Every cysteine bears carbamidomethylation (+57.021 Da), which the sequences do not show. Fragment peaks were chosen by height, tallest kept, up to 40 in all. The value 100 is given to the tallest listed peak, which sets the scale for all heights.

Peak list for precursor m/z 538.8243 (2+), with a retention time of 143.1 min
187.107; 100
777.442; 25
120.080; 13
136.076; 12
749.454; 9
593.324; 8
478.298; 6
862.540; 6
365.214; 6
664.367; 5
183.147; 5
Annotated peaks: 187.107 y2 | 664.367 b6 | 777.442 b7 | 749.454 a7 | 136.076 immonium Y
Peptide candidates:
1. TLASYKLIAP: tentative, 40%
Neutral mass: 1075.634 Da

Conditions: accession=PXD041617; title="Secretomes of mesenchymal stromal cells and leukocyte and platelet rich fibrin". Material from Homo sapiens was analysed. Conditions of this sample: material: L-PRF conditioned medium; extract: conditioned medium, 3 kDa ultrafiltration. For digestion, trypsin was used. Instrument used: LTQ Orbitrap Elite. Fragmentation used: HCD.